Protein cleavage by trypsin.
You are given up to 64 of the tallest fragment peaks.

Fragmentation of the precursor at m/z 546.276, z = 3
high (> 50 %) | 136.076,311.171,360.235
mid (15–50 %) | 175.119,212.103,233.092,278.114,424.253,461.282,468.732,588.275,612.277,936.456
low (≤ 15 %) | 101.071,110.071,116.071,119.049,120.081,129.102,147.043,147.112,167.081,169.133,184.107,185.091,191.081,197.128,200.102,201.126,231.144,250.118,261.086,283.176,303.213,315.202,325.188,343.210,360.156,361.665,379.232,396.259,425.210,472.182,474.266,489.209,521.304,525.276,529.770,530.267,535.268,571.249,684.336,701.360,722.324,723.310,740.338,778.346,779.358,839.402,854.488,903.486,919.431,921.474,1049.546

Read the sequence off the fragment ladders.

The precursor has m/z 546.276 and charge 3+, which gives a neutral mass of 1635.806 Da.

y ladder from the C-terminus, baseline water + proton = 19.018:
y1 175.119: +156.101 = R
y2 303.213: +128.094 = K
y3 360.235: +57.022 = G
y4 461.282: +101.047 = T
y5 612.277: +150.995 = C(+47.98)
y6 740.338: +128.061 = Q
y7 839.402: +99.064 = V
y8 936.456: +97.054 = P
y9 1049.546: +113.090 = L/I
Subtract the last y ion from the whole peptide (MH+): 587.27 = an unresolved gap

The b-ion series, read from the N-terminus, with a start of 1.007 (one proton):
b2 278.114: +277.107 = a gap that could be N + Y
b4 489.209: +211.095 = a gap that could be N + P
b5 588.275: +99.066 = V
b6 701.360: +113.085 = L/I

These singly charged ions give only part of the sequence: <gap 277.107><gap 211.095>VLPVQC[Trioxidation]TGKR. Read L as L or I.

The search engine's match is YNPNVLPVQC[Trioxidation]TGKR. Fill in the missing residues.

YN weighs 277.106, for the gap of 277.107.
PN weighs 211.096, for the gap of 211.095.
Peptide mass: 1635.804 Da (calculated).

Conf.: 0.90
Marked peaks: 101.07 = imm Q, 136.08 = imm Y, 169.13 = int(PV-CO), 175.12 = y1, 184.11 = int(NP-CO), 197.13 = int(PV), 212.10 = int(NP), 231.14 = y4²⁺, 250.12 = a2, 261.09 = b2-NH3, 278.11 = b2, 303.21 = y2, 311.17 = int(PNV), 325.19 = int(PVQ), 343.21 = y3-NH3, 360.24 = y3, 361.67 = y6-H2O²⁺, 424.25 = int(PNVL), 461.28 = y4, 468.73 = y8²⁺, 472.18 = b4-NH3, 489.21 = b4, 521.30 = int(PNVLP), 525.28 = y9²⁺, 571.25 = b5-NH3, 588.28 = b5, 612.28 = y5, 684.34 = b6-NH3, 701.36 = b6, 722.32 = y6-H2O, 723.31 = y6-NH3, 740.34 = y6, 839.40 = y7, 919.43 = y8-NH3, 936.46 = y8, 1049.55 = y9